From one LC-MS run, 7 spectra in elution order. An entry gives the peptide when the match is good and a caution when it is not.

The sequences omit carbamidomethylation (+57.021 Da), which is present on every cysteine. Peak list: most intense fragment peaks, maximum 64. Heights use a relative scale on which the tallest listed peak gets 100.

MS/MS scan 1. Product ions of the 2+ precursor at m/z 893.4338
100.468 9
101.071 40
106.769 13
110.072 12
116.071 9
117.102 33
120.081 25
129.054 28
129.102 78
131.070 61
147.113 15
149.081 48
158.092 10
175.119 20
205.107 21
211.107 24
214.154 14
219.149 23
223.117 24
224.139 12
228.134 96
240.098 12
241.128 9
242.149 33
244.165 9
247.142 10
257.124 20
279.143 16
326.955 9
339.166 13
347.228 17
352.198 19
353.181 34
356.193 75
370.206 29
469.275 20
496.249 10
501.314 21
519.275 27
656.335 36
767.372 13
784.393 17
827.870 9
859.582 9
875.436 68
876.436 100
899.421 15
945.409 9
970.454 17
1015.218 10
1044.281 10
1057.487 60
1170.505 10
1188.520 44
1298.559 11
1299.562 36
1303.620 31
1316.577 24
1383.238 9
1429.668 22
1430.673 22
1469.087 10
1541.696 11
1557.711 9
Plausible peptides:
#1 VQQLQMSADQHGDSLK picked at isotope +1 [very strong, 99%]
Matched intensity: 49%
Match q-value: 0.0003
Annotated peaks: 147.113 = y1, 347.228 = y3, 519.275 = y5, 656.335 = y6, 784.393 = y7, 899.421 = y8, 970.454 = y9, 1057.487 = y10, 1188.520 = y11, 1316.577 = y12, 1429.668 = y13, 1557.711 = y14, 228.134 = b2, 356.193 = b3, 469.275 = b4, 129.102 = y1-H2O, 767.372 = y7-NH3, 1170.505 = y11-H2O, 1298.559 = y12-H2O, 1299.562 = y12-NH3, 211.107 = b2-NH3, 339.166 = b3-NH3, 370.206 = QQL internal, 101.071 = immonium Q, 110.072 = immonium H, 1430.673 = y13 iso1

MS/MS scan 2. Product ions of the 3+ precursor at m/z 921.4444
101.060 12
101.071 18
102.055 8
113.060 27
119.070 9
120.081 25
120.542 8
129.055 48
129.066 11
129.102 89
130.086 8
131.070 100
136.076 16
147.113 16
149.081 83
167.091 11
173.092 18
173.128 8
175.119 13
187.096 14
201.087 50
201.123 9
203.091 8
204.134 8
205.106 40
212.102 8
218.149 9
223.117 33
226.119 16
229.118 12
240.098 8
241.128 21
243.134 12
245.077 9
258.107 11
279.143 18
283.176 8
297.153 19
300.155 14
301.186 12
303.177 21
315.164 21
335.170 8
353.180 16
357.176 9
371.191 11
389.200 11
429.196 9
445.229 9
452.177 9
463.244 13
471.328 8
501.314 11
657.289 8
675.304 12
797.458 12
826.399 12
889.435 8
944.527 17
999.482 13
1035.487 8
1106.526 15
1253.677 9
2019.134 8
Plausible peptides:
#1 AEVEQETVLDPEGEKASVEGAEASTGK picked at isotope +2 [strong, 90%]
Matched intensity: 25%
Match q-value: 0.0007
Annotated peaks: 147.113 = y1, 204.134 = y2, 463.244 = y5, 1035.487 = y11, 1106.526 = y12, 201.087 = b2, 300.155 = b3, 429.196 = b4, 999.482 = b9, 129.102 = y1-H2O, 130.086 = y1-NH3, 173.092 = a2, 101.071 = immonium Q, 102.055 = immonium E

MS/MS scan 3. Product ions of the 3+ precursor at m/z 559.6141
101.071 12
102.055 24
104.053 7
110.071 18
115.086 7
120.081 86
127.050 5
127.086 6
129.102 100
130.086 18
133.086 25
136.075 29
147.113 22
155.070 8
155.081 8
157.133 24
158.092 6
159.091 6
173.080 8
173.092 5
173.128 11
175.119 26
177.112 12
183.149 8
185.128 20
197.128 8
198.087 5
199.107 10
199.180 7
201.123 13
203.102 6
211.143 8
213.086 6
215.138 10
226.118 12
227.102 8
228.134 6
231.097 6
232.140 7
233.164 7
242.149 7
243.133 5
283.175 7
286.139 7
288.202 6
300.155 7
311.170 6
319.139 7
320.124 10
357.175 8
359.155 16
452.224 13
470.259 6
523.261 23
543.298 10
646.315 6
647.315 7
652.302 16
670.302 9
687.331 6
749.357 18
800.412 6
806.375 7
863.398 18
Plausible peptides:
#1 LAVDALTEGGPEAYNR picked at isotope +1 [very strong, 99%]
Matched intensity: 30%
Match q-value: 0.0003
Annotated peaks: 175.119 = y1, 452.224 = y3, 523.261 = y4, 652.302 = y5, 749.357 = y6, 806.375 = y7, 863.398 = y8, 185.128 = b2, 470.259 = b5, 158.092 = y1-NH3, 157.133 = a2, 286.139 = AVD internal, 300.155 = DAL internal, 357.175 = AVDA internal, 102.055 = immonium E, 136.075 = immonium Y

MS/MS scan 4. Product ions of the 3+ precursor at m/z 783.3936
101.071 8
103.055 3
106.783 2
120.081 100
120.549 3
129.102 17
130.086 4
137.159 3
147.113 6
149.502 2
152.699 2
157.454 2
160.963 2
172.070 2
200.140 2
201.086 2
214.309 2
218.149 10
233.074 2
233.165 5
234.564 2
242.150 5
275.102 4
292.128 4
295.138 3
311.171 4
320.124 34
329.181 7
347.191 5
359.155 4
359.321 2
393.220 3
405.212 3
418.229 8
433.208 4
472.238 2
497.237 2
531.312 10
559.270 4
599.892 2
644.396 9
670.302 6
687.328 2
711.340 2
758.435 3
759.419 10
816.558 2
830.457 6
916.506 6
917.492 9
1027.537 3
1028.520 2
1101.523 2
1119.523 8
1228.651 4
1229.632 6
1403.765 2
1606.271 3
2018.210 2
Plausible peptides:
#1 KVTVEDLFSEDFKIHDPEAK picked at isotope +1 [strong, 85%]
#2 another sequence or form [very weak, 15%]
Matched intensity: 44%
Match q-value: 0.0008
Annotated peaks: 147.113 = y1, 218.149 = y2, 347.191 = y3, 559.270 = y5, 405.212 = y7^2+, 393.220 = b7^2+, 129.102 = y1-H2O, 130.086 = y1-NH3, 200.140 = y2-H2O, 329.181 = y3-H2O, 1101.523 = y19-NH3^2+, 120.081 = immonium F

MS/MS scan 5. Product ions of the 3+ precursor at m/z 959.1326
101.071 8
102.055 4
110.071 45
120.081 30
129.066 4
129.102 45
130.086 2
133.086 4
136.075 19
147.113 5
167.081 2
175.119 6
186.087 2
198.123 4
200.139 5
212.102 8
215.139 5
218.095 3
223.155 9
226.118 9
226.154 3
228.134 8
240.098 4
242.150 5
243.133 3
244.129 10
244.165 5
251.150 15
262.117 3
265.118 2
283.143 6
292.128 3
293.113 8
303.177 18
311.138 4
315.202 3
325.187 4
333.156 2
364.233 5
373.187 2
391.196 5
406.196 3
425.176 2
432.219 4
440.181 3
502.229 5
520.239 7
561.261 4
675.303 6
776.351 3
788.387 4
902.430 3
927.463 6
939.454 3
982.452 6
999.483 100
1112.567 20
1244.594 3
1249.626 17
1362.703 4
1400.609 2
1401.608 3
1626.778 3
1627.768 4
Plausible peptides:
#1 FN[+0.9840]KEQQNAFYEILHLPNLNEEQR [moderate, 80%]
#2 another sequence or form [very weak, 20%]
Annotated peaks: 175.119 = y1, 303.177 = y2, 432.219 = y3, 561.261 = y4, 675.303 = y5, 788.387 = y6, 902.430 = y7, 999.483 = y8, 1112.567 = y9, 1249.626 = y10, 1362.703 = y11, 391.196 = b3, 520.239 = b4, 776.351 = b6, 1400.609 = b11, 1626.778 = b13, 982.452 = y8-NH3, 373.187 = b3-H2O, 502.229 = b4-H2O, 186.087 = NA internal, 200.139 = NL-CO internal, 212.102 = PN internal, 215.139 = EI-CO internal, 223.155 = LH-CO internal, 228.134 = NL internal, 243.133 = EI internal, 244.129 = N[+0.9840]K internal, 251.150 = LH internal, 265.118 = YE-CO internal, 283.143 = FY-CO internal, 293.113 = YE internal, 311.138 = FY internal, 325.187 = LPN internal, 333.156 = NAF internal, 364.233 = ILH internal, 406.196 = YEI internal, 440.181 = FYE internal, 101.071 = immonium Q, 102.055 = immonium E, 110.071 = immonium H, 120.081 = immonium F, 136.075 = immonium Y, 1401.608 = b11 iso1, 1627.768 = b13 iso1

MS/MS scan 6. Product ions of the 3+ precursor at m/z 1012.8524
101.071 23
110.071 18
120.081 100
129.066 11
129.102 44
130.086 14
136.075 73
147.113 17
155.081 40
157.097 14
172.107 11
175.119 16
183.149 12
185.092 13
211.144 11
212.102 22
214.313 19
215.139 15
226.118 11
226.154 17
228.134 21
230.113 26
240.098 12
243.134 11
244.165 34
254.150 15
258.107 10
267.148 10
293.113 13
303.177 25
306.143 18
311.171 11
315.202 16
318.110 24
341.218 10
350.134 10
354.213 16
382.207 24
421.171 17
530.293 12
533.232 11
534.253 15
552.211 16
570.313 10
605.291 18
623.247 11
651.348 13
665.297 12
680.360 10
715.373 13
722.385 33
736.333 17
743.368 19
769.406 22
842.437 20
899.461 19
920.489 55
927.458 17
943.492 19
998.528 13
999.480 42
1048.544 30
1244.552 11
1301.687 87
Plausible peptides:
#1 MDAYALAPYSGAGPLVGVPGVGAPTPFSFPK picked at isotope +2 [strong, 90%]
Matched intensity: 53%
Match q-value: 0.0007
Annotated peaks: 147.113 = y1, 244.165 = y2, 722.385 = y6, 920.489 = y8, 1048.544 = y10, 1301.687 = y13, 651.348 = y13^2+, 318.110 = b3, 552.211 = b5, 665.297 = b6, 736.333 = b7, 129.102 = y1-H2O, 130.086 = y1-NH3, 226.154 = y2-H2O, 226.118 = AGP internal, 228.134 = VGA internal, 254.150 = GVP internal, 306.143 = AYA internal, 311.171 = GVPG internal, 350.134 = DAY internal, 382.207 = PGVGA internal, 421.171 = DAYA internal, 533.232 = PYSGAG internal, 120.081 = immonium F, 136.075 = immonium Y

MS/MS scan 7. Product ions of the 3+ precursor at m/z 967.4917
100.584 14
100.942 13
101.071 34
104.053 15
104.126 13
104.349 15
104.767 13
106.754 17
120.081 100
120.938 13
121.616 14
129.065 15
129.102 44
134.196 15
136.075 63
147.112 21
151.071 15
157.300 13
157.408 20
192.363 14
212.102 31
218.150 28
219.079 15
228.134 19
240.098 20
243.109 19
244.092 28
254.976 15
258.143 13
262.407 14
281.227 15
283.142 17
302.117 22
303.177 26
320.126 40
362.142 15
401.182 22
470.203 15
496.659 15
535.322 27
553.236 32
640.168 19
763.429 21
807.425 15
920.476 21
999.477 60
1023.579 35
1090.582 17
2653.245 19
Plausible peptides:
#1 SMTVSPSQDPSFSGLNQLFLIDFGLAK picked at isotope +1 [strong, 85%]
#2 another sequence or form [very weak, 15%]
Matched intensity: 39%
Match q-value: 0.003
Annotated peaks: 147.112 = y1, 218.150 = y2, 535.322 = y5, 763.429 = y7, 1023.579 = y9, 219.079 = b2, 320.126 = b3, 129.102 = y1-H2O, 302.117 = b3-H2O, 401.182 = b4-H2O, 258.143 = SGL internal, 101.071 = immonium Q, 104.053 = immonium M, 120.081 = immonium F

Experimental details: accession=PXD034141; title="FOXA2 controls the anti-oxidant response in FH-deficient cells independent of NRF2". Origin (species): Mus musculus. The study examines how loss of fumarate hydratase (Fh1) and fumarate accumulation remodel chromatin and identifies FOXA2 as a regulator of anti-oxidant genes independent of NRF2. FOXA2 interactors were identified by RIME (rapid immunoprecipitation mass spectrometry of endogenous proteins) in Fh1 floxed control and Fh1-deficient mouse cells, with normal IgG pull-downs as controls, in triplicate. Conditions of this sample: strain: Fh1-/- clone 1 cell line; material: cells; genotype: Fh1 knockout; time: 48 hours culture; extract: RIME immunoprecipitation, on-bead tryptic digest. Proteins were cut into peptides with trypsin. Instrument: Q Exactive HF, HCD.